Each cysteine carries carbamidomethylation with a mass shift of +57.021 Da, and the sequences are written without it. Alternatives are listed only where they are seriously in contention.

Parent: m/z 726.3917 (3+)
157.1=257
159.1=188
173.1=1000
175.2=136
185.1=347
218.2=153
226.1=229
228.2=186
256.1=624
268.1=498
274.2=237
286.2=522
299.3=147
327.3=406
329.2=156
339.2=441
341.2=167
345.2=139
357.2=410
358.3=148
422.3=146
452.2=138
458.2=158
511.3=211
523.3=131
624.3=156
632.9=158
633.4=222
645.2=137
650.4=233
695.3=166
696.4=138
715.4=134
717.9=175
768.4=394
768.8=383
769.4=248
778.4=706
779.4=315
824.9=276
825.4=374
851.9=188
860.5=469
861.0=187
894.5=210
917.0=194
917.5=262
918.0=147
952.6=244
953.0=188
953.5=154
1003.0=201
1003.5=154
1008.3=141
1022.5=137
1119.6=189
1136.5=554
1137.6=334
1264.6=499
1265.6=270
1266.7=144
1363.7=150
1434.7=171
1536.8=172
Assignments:
218.2: y2
650.4: y5
778.4: y6
1022.5: y8
1136.5: y9
1264.6: y10
632.9: y10++
422.3: y10+++
1363.7: y11
1434.7: y12
717.9: y12++
768.4: y13++
825.4: y14++
860.5: y15++
917.5: y16++
952.6: y17++
1003.0: y18++
173.1: b2
274.2: b3
345.2: b4
458.2: b5
256.1: b3-H2O
327.3: b4-H2O
511.3: b6-H2O
779.4: y6 M+1
1137.6: y9 M+1
1265.6: y10 M+1
ID: TATALALTAVKNEDQREFAK
Estimated confidence: 0.99
Modifications: none | Molecular formula: C94H157N27O32 | Calculated monoisotopic mass: 2176.1488 Da | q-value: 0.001 | Protein: 60S ribosomal protein L7a (CHLRE_12g529651v5, A0A2K3D4Q4) | Residues: 127-146 | Taxon: Chlamydomonas reinhardtii | Precursor neutral mass: 2176.153 Da | Order not shown by the fragments: T1-A2, E13-D14, R16-F18, A19-K20

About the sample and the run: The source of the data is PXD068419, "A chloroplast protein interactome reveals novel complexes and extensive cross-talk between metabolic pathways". The sample was obtained from Chlamydomonas reinhardtii. Cryo-ground cells, digitonin solubilization, anti-FLAG magnetic bead pull-down with 3xFLAG peptide elution, short SDS-PAGE, in-gel trypsin digestion; nanoLC C18 30-min gradient, Orbitrap Fusion Lumos DDA positive mode, HCD ion-trap MS2. Experimental condition: material: cells; genotype: expressing Venus-3xFLAG-tagged chloroplast protein; treatment: anti-FLAG affinity purification; medium: TP medium, air bubbling, 150 umol photons m-2 s-1 light; extract: FLAG pull-down eluate, in-gel tryptic digest. The sample was digested using trypsin. The instrument used was Orbitrap Fusion Lumos. Fragment m/z values are accurate only to about 0.5.